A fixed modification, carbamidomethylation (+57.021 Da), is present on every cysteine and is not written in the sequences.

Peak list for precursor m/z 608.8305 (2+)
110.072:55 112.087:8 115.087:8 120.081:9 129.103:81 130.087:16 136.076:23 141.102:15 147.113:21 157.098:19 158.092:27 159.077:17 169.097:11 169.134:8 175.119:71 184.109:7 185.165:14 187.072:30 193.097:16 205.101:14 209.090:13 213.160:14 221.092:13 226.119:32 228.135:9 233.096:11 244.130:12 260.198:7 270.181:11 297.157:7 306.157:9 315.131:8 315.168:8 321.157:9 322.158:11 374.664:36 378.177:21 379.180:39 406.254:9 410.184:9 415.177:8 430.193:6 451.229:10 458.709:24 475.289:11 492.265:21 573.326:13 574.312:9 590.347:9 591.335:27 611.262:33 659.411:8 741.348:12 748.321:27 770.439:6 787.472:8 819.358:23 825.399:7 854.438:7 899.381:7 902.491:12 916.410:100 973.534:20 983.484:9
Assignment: DKADQALNTLK
Certainty: strong
Other possibilities: -
Chemical formula: C51H89N15O19
Monoisotopic mass: 1215.6459 Da
Precursor mass error: +0.4 ppm
Protein's organism: Neurospora crassa
Order not shown by the fragments: D1-K2, A6-L7, N8-T9
Assigned peaks:
110.072 55 unknown
112.087 8 unknown
115.087 8 unknown
120.081 9 unknown
129.103 81 y1-H2O
130.087 16 y1-NH3
136.076 23 unknown
141.102 15 unknown
147.113 21 y1
157.098 19 unknown
158.092 27 unknown
159.077 17 unknown
169.097 11 unknown
169.134 8 unknown
175.119 71 unknown
184.109 7 unknown
185.165 14 unknown
187.072 30 unknown
193.097 16 unknown
205.101 14 unknown
209.090 13 unknown
213.160 14 unknown
221.092 13 unknown
226.119 32 b2-H2O
228.135 9 unknown
233.096 11 unknown
244.130 12 b2
260.198 7 y2
270.181 11 unknown
297.157 7 b3-H2O
306.157 9 unknown
315.131 8 unknown
315.168 8 b3
321.157 9 unknown
322.158 11 unknown
374.664 36 unknown
378.177 21 unknown
379.180 39 unknown
406.254 9 unknown
410.184 9 unknown
415.177 8 unknown
430.193 6 b4
451.229 10 unknown
458.709 24 unknown
475.289 11 y4
492.265 21 unknown
573.326 13 unknown
574.312 9 unknown
590.347 9 unknown
591.335 27 unknown
611.262 33 unknown
659.411 8 y6
741.348 12 unknown
748.321 27 unknown
770.439 6 y7-NH3
787.472 8 y7
819.358 23 unknown
825.399 7 unknown
854.438 7 unknown
899.381 7 unknown
902.491 12 y8
916.410 100 unknown
973.534 20 y9
983.484 9 unknown

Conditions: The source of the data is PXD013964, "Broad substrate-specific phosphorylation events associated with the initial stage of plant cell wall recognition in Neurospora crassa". Material from Neurospora crassa was analysed. Proteolytic enzyme: trypsin. Mass spectrometer: Q Exactive.